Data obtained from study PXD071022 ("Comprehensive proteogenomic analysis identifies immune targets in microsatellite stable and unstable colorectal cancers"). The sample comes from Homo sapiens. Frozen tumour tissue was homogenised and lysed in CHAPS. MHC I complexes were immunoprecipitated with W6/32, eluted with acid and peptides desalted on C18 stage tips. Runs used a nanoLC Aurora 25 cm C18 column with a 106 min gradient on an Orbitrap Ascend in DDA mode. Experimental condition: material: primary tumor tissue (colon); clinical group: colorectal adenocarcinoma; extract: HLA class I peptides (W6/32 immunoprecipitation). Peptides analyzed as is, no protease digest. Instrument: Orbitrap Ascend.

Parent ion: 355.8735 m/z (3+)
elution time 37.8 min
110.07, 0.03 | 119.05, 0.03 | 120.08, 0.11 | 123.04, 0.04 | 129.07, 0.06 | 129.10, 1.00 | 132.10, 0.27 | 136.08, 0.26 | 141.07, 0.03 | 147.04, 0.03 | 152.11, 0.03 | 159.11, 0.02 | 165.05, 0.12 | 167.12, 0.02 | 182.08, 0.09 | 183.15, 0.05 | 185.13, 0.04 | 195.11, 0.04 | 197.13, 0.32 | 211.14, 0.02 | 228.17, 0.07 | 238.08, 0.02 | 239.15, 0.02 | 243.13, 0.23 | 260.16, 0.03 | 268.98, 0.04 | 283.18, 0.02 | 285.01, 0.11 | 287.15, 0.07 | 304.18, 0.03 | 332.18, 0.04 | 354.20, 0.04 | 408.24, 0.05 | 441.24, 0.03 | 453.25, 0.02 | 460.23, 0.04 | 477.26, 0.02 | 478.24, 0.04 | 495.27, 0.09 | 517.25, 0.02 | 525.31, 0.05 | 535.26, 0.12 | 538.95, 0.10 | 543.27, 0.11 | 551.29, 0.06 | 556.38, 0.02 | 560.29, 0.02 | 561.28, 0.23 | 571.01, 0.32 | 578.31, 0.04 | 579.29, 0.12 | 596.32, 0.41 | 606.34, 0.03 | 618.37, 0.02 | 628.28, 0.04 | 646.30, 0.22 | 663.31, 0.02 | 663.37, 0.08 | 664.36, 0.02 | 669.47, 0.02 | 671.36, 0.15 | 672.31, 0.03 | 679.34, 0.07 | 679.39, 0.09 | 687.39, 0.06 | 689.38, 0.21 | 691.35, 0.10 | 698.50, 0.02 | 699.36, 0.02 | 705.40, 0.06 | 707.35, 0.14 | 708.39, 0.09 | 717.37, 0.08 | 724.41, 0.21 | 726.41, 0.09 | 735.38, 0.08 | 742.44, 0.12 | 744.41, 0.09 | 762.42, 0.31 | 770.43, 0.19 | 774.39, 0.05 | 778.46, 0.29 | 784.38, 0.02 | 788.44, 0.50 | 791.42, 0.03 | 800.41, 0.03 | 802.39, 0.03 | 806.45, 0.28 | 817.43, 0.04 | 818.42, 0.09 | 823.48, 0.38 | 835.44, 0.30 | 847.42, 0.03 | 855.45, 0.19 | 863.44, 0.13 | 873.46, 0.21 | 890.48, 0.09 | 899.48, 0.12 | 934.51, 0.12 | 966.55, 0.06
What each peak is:
120.08	Imm-F
132.10	y1
211.14	b2-NH3
228.17	b2
243.13	y2-NH3
260.16	y2
618.37	b5
687.39	b6-H2O
705.40	b6
778.46	a7
788.44	b7-H2O
806.45	b7
934.51	b8
Match: VKFRSSTQL (99%)
Mods: none
Molecular formula: C47H80N14O14
Monoisotopic mass: 1064.5978 Da
Precursor error: +0.8 ppm
Matched intensity: 19%
Bonds covered: 5 of 8
Source protein: Structural maintenance of chromosomes protein 5 (SMC5, Q8IY18)
Protein positions: 975-983
Protein's organism: Homo sapiens
Observed mass: 1064.599 Da